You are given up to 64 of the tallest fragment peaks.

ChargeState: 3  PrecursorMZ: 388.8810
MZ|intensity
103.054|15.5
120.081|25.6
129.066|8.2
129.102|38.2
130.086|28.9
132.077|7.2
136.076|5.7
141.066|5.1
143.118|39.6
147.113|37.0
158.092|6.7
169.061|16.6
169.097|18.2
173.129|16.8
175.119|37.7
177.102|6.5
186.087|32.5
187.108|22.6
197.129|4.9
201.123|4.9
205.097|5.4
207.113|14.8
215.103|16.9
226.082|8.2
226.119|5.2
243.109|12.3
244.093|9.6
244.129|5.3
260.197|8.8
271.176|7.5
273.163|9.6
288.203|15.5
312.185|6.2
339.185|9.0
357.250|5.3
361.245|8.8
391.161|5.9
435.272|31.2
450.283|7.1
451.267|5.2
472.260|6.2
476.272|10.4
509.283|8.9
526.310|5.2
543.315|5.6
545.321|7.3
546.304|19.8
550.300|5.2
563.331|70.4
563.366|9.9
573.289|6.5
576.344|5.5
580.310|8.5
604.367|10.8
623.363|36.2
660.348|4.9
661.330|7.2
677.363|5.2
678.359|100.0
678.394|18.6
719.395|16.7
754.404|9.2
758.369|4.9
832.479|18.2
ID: FGQLDKDTIK
Conf.: confident
PTMs: none | Formula: C52H85N13O17 | Error: +2.2 ppm | Share of listed intensity explained: 24% | Bond coverage: 9 of 9 | Neutral mass: 1163.621 Da | Residues whose order the peaks leave open: none
Assigned peaks:
120.081  imm F
129.102  y1-H2O
130.086  y1-NH3
147.113  y1
177.102  a2
205.097  b2
260.197  y2
361.245  y3
472.260  y8-NH3(2+)
476.272  y4
509.283  y9(2+)
604.367  y5
719.395  y6
832.479  y7

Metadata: The study's record names Sulfurospirillum multivorans and Sulfurospirillum cavolei NBRC 109482. Conditions of this sample: material: cells; extract: crude extract, short SDS gel cleanup. Proteins were subjected to digestion with trypsin. Instrument and fragmentation method: Orbitrap Fusion, HCD.